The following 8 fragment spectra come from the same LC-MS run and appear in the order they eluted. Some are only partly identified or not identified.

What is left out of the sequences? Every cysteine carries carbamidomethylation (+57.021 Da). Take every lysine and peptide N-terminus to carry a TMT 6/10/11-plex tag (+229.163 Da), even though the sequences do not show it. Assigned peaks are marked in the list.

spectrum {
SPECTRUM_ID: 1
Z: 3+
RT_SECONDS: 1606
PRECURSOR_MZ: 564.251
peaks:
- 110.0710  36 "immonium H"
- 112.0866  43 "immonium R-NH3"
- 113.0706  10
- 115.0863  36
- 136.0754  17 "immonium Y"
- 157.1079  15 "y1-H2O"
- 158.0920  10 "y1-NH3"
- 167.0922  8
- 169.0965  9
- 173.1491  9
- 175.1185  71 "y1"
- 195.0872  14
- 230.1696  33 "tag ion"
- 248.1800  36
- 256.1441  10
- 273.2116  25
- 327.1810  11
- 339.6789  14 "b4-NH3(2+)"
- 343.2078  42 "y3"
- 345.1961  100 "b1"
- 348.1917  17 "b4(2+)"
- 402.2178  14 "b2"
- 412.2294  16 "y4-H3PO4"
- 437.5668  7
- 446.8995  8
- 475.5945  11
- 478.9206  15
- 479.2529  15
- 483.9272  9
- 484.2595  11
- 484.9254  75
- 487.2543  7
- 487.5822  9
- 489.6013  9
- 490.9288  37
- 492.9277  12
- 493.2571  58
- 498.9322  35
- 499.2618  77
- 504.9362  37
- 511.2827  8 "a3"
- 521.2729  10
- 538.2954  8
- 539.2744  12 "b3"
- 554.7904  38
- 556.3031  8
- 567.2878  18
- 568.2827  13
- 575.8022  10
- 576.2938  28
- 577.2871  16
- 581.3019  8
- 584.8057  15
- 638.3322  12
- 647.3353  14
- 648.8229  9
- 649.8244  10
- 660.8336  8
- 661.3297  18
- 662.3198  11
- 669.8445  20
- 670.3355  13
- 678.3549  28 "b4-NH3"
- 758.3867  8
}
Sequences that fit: {"DGHRYS[Phospho]RS[Phospho]PAR": "tentative", "DGHRY[Phospho]SRS[Phospho]PAR": "speculative"}
Localization is not certain.
Species: Homo sapiens

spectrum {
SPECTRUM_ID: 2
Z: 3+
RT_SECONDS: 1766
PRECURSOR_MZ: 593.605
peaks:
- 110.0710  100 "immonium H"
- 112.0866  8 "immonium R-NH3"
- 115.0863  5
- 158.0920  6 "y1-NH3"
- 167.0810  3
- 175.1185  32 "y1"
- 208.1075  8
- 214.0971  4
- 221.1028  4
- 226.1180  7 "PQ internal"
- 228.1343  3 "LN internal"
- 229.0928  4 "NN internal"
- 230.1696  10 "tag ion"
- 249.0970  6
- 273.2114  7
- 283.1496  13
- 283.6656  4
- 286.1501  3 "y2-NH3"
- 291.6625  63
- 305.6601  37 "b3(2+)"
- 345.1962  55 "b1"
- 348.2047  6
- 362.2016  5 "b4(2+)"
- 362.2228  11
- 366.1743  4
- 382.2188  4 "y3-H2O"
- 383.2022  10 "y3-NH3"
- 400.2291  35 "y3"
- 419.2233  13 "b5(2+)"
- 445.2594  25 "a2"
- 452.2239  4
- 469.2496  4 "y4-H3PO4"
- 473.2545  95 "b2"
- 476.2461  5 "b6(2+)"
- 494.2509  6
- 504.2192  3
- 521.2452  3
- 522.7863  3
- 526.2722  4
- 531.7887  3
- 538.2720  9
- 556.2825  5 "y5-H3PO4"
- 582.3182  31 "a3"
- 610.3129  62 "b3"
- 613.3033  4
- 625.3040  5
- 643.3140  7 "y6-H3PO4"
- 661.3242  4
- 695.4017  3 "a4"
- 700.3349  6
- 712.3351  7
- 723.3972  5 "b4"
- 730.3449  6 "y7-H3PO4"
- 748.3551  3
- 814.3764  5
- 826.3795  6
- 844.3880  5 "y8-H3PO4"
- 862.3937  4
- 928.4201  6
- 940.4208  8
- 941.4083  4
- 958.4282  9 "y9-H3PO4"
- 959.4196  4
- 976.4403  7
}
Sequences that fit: {"DQHLNNSSSS[Phospho]PQR": "good"}
Formula: C65[13C]4H113N23[15N]O29P | Theoretical neutral mass: 1777.7947 Da | Share of listed intensity explained: 70% | Species: Homo sapiens

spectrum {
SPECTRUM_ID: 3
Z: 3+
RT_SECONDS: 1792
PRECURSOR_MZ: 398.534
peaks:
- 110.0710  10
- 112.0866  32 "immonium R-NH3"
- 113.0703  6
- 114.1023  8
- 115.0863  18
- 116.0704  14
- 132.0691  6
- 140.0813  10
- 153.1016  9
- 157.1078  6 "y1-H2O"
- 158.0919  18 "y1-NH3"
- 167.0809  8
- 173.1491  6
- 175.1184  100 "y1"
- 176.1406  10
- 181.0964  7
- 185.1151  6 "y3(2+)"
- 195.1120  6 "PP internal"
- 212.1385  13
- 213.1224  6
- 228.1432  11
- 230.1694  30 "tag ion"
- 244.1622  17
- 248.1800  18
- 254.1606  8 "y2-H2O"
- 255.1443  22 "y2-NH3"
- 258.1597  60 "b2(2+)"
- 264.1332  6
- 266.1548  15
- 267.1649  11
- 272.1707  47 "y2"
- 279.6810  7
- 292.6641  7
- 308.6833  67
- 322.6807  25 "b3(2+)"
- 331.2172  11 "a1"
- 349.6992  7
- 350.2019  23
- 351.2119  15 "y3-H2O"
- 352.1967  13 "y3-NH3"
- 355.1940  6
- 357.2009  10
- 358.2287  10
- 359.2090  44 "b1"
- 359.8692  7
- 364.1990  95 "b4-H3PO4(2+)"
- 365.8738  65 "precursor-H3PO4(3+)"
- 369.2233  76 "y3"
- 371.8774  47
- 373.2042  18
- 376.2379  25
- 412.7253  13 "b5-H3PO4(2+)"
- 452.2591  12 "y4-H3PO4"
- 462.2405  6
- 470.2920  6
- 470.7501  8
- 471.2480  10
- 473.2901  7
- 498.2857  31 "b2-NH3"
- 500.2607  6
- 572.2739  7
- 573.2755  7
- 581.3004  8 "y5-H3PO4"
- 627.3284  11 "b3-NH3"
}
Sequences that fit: {"ERET[Phospho]PPR": "firm"}
Formula: C44[13C]4H82N14[15N]O18P | Theoretical neutral mass: 1192.5804 Da | Share of listed intensity explained: 60% | Species: Homo sapiens

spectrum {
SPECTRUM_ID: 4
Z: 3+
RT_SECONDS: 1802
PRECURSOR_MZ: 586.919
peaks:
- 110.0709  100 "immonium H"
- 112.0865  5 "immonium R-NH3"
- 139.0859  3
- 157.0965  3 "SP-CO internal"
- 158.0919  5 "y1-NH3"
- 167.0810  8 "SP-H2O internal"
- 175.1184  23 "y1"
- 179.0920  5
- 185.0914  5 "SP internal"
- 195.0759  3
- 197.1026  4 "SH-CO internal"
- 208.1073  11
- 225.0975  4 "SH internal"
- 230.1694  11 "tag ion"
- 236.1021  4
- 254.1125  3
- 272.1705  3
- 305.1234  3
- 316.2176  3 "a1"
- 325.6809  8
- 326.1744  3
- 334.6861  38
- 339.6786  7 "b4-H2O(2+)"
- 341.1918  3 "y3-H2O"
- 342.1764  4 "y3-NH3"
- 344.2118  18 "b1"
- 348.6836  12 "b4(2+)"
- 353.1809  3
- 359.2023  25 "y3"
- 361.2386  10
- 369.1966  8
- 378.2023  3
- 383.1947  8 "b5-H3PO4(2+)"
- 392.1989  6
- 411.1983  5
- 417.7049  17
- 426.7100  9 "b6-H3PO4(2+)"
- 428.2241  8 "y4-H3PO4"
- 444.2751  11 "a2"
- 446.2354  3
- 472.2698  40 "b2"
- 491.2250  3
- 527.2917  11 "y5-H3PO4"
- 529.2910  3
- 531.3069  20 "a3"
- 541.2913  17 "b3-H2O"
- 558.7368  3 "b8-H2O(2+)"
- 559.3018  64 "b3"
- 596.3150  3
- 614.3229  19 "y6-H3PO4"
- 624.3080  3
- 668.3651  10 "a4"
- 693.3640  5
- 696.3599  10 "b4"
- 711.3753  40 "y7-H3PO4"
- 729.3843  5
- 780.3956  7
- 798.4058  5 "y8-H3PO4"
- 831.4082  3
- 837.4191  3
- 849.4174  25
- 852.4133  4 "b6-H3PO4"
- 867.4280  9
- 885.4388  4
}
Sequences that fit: {"NQSHS[Phospho]SPSVS[Phospho]PSR": "fair", "NQSHS[Phospho]SPS[Phospho]VSPSR": "speculative", "NQSHSS[Phospho]PSVS[Phospho]PSR": "speculative"}
Localization is not certain.
Species: Homo sapiens

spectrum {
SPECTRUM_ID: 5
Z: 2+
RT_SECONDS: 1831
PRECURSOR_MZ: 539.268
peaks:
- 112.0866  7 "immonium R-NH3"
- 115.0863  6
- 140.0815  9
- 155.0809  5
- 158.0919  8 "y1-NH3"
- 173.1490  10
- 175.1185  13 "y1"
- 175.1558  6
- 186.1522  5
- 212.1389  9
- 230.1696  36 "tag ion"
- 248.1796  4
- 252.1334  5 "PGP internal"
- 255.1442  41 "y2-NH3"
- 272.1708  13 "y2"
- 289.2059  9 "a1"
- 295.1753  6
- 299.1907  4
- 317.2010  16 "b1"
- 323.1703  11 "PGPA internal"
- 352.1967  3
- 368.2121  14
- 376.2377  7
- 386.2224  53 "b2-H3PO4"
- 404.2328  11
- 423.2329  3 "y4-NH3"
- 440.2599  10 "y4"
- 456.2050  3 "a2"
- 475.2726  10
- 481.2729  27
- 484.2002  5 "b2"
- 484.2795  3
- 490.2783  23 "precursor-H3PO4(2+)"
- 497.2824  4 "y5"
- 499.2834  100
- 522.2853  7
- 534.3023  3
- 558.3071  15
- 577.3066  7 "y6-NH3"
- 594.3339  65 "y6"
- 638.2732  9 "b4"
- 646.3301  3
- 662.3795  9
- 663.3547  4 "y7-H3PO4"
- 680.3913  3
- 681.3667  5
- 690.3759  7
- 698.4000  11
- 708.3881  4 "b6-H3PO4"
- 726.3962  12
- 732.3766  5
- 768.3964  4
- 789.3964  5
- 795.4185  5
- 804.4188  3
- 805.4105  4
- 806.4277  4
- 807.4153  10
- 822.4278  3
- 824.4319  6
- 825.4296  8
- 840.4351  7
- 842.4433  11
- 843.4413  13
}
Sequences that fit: {"SS[Phospho]PGPAPR": "good"}
Formula: C40[13C]4H74N12[15N]O16P | Theoretical neutral mass: 1076.5219 Da | Share of listed intensity explained: 46% | Species: Homo sapiens

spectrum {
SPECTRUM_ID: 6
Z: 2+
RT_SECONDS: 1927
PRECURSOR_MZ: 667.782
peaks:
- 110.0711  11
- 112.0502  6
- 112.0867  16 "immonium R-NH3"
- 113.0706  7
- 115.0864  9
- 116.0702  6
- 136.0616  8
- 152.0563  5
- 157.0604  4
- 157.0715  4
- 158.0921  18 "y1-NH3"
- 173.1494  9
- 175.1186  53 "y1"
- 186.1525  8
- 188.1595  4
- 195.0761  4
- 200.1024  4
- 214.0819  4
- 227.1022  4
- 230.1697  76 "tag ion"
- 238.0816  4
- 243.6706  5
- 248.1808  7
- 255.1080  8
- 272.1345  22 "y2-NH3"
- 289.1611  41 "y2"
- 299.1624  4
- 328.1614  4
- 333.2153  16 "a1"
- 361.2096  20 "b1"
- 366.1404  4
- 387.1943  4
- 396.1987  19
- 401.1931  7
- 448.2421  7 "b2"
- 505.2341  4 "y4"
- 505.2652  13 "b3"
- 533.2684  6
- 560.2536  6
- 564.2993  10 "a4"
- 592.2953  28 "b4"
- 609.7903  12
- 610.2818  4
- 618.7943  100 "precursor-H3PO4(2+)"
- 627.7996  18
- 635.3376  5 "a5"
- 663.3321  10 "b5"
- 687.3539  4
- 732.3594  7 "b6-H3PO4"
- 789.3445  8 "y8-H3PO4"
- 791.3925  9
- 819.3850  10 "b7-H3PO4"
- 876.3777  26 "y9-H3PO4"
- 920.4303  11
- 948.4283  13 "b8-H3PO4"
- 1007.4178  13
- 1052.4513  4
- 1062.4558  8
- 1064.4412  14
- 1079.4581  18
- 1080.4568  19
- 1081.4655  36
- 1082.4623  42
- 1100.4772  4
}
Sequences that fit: {"MSGSAS[Phospho]SENR": "good"}
Formula: C45[13C]4H85N15[15N]O23PS | Theoretical neutral mass: 1333.5536 Da | Share of listed intensity explained: 56% | Species: Homo sapiens

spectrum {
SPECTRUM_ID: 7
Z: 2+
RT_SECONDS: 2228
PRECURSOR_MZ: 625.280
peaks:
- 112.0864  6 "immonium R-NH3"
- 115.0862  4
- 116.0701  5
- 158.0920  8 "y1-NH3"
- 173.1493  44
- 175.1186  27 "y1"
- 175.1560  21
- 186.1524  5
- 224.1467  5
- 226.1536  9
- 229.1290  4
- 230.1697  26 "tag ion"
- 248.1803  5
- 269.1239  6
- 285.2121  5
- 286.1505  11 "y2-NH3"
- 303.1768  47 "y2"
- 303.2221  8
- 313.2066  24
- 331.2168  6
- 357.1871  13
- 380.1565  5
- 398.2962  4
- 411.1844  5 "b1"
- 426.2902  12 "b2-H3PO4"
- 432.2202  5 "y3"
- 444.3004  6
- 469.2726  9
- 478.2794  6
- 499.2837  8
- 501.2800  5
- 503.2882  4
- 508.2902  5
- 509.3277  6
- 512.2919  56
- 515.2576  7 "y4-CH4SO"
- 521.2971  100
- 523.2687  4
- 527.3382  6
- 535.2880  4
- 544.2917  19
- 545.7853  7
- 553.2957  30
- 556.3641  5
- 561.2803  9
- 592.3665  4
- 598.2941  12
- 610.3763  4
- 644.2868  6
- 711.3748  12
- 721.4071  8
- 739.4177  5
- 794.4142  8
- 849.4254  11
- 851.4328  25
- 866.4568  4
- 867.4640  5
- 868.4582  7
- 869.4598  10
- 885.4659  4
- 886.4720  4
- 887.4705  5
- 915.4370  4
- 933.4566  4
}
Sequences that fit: {"T[Phospho]LM[Oxidation]M[Oxidation]EQR": "firm"}
Formula: C44[13C]4H86N12[15N]O19PS2 | Theoretical neutral mass: 1248.5447 Da | Share of listed intensity explained: 20%

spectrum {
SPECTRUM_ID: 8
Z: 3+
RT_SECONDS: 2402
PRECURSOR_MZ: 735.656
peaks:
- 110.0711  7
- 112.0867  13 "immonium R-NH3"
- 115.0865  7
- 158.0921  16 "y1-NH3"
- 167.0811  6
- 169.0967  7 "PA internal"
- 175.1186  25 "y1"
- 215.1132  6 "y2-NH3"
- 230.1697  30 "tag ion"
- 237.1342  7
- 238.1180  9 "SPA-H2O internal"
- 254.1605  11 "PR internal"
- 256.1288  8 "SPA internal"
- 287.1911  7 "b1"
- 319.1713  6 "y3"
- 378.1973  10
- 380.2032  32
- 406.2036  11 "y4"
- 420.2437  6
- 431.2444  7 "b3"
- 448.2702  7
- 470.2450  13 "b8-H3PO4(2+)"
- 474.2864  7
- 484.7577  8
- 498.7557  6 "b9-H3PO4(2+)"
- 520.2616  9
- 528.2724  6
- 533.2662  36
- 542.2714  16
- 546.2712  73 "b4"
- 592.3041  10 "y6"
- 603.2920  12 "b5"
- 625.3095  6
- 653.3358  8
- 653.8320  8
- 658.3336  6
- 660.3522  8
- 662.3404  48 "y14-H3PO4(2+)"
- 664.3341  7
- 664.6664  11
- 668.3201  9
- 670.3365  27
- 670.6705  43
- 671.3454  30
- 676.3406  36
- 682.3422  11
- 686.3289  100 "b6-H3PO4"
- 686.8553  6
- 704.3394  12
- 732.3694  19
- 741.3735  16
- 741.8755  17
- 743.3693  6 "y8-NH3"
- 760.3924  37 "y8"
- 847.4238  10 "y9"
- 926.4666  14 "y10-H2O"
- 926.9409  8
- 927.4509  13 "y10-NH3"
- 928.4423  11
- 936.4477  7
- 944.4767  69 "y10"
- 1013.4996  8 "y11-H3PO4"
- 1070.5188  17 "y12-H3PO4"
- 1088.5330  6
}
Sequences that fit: {"GGSDGT[Phospho]PRGS[Phospho]PSPASVSSGR": "firm"}
Formula: C79[13C]4H140N27[15N]O38P2 | Theoretical neutral mass: 2203.9463 Da | Share of listed intensity explained: 56% | Species: Homo sapiens

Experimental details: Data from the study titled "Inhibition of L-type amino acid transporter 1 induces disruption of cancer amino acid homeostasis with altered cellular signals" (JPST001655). The sample was obtained from Homo sapiens. Sample conditions: material: biliary tract cancer cells; strain: KKU-100; time: 15 min; extract: Fe(III)-IMAC phosphopeptide enrichment. Proteins were subjected to digestion with trypsin. Instrument: Q Exactive.